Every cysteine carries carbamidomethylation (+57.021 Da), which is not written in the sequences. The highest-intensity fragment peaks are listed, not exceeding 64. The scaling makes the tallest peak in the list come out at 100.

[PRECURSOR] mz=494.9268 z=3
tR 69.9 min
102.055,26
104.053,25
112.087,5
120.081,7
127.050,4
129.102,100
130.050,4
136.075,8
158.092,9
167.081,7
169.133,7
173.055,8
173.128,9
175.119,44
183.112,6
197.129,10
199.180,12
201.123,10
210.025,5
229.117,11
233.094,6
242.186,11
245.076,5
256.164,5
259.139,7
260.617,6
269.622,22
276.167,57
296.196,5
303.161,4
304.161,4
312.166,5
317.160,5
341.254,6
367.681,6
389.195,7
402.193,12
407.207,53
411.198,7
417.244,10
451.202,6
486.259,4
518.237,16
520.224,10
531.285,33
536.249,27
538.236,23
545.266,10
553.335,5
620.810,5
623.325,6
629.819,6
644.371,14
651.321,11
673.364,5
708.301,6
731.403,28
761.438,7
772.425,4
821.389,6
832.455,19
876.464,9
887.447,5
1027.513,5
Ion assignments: 175.119 y1, 304.161 y2, 417.244 y3, 531.285 y4, 644.371 y5, 731.403 y6, 832.455 y7, 451.202 b3, 538.236 b4, 269.622 b4 2+, 651.321 b5, 158.092 y1-NH3, 520.224 b4-H2O, 260.617 b4-H2O 2+, 317.160 b5-H2O 2+, 367.681 b6-H2O 2+, 821.389 b7-H2O, 411.198 b7-H2O 2+, 623.325 a5, 102.055 immonium E, 112.087 immonium R-NH3
Plausible peptides:
1. [Formyl]-RHESLTSLNLER - high, 85%
PTMs: formylation on the N-terminus
Error: -0.1 ppm
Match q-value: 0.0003
Source protein: Protein FAM162A (Fam162a, Q9D6U8)
Taxon: Mus musculus

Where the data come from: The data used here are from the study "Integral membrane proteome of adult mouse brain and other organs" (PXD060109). Origin (species): Mus musculus. The sample: genotype: wild type; material: heart; extract: integral membrane fraction (carbonate-extracted); time: adult. Protease: trypsin.